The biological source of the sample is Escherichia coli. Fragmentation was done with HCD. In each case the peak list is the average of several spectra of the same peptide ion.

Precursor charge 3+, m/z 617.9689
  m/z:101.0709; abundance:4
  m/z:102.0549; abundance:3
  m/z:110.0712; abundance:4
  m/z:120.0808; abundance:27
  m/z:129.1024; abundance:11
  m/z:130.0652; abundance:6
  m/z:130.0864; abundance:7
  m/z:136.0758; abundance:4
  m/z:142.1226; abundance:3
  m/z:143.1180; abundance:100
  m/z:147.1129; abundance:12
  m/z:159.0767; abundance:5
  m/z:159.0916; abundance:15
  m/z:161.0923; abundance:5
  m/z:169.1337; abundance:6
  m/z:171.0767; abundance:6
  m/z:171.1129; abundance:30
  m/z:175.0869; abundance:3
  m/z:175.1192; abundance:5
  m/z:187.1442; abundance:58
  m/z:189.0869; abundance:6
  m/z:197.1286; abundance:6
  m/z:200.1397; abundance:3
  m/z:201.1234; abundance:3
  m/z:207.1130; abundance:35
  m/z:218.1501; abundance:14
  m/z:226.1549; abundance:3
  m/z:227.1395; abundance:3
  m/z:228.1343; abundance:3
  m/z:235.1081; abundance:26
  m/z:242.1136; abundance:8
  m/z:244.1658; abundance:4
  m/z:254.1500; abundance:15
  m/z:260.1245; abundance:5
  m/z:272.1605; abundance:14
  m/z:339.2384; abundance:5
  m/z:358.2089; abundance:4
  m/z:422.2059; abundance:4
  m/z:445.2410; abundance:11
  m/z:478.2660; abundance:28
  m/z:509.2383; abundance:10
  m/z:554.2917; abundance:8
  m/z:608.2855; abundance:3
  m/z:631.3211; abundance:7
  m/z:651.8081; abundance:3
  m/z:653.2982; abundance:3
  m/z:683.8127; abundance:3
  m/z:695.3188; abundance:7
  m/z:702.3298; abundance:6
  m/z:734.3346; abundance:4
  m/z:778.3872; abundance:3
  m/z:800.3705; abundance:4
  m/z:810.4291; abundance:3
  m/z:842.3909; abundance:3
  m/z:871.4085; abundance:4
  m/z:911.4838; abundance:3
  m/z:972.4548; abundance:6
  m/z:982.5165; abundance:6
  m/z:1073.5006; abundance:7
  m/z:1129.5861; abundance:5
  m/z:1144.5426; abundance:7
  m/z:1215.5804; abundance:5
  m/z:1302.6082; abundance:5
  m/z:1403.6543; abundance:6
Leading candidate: GITITSAATTAFWSGM(ox)AK, carrying a sodium ion in place of a proton (+21.982 Da) at an undetermined site
Estimated confidence: possible
Other candidates: n/a
Fragment assignments:
imm F 120.0808
a2 143.1180
imm W 159.0916
b2 171.1129
internal TSA-H2O 242.1136
a3 244.1658
b3-H2O 254.1500
internal TSA 260.1245
b3 272.1605
y13-CH4SO^2 651.8081
y6-CH4SO 653.2982
y13^2 683.8127
y14-CH4SO^2 702.3298
y14^2 734.3346
y7-CH4SO 800.3705
y8-CH4SO 871.4085
y9-CH4SO 972.4548
y10-CH4SO 1073.5006
y11-CH4SO 1144.5426
y12-CH4SO 1215.5804
y13-CH4SO 1302.6082
y14-CH4SO 1403.6543